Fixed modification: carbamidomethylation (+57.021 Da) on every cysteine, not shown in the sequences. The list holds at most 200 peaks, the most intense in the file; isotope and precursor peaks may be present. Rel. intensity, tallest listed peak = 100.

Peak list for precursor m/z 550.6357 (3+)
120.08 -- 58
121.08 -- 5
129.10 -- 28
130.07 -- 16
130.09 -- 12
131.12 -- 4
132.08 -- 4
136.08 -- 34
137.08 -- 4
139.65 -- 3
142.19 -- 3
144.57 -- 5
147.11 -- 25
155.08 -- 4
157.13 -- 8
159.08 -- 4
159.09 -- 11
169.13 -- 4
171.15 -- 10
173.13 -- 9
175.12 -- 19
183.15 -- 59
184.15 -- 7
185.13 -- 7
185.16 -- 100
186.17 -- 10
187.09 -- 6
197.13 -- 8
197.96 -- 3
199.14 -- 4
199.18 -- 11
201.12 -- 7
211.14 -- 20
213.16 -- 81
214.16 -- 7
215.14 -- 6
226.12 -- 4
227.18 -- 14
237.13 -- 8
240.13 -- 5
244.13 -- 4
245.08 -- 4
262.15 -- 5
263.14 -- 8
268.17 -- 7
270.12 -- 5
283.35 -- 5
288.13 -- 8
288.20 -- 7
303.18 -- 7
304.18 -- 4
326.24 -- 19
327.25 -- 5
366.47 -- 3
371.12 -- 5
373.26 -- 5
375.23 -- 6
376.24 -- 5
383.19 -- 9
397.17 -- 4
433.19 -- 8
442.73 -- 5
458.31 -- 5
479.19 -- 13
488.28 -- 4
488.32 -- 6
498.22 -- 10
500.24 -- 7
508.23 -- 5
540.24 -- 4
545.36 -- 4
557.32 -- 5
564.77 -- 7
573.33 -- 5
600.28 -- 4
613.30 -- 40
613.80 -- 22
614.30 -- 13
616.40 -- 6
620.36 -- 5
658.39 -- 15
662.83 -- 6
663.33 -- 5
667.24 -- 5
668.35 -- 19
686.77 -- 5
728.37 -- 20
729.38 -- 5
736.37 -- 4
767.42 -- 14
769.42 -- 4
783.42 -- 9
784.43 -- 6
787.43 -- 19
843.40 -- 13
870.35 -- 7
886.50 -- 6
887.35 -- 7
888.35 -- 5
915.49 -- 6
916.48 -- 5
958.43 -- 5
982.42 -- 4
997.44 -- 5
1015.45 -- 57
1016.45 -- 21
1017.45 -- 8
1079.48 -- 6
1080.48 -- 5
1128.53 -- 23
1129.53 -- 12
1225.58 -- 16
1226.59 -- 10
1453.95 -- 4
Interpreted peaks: y1 at 147.11; y5 at 728.37; y6 at 843.40; y7 at 958.43; y8 at 1015.45; y8²⁺ at 508.23; y9 at 1128.53; y9²⁺ at 564.77; y10 at 1225.58; y10²⁺ at 613.30; y11²⁺ at 662.83; b2 at 213.16; b3 at 326.24; y1-H2O at 129.10; y1-NH3 at 130.09; y2-H2O at 244.13; y8-H2O at 997.44; a2 at 185.16; internal-VP-CO at 169.13; internal-PL-CO at 183.15; internal-VP at 197.13; internal-LL-CO at 199.18; internal-PL at 211.14; internal-LL at 227.18; internal-PLG at 268.17; internal-FR at 304.18; internal-PLGD at 383.19; internal-PLGDD at 498.22; F immonium at 120.08; Y immonium at 136.08; F immonium 13C at 121.08; Y immonium 13C at 137.08; internal-PL-CO 13C at 184.15; a2 13C at 186.17; b2 13C at 214.16; b3 13C at 327.25; y10²⁺ 13C at 613.80; y10²⁺ 13C2 at 614.30; y11²⁺ 13C at 663.33; y5 13C at 729.38; y8 13C at 1016.45; y8 13C2 at 1017.45; y9 13C at 1129.53; y10 13C at 1226.59
Leading candidate: VLLVPLGDDFRYDK
Match confidence: firm
Runners-up: none
Molecular formula: C77H120N18O22; Theoretical neutral mass: 1648.8825 Da; Share of listed intensity explained: 64%; Bonds covered: 9 of 13; Organism: Dicentrarchus labrax; Order taken from the database: V1-L2, F10-D13

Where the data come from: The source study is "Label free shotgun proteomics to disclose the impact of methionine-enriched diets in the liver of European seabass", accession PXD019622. The sample was sourced from Dicentrarchus labrax. The protease used was trypsin. The peptides were measured on Q Exactive.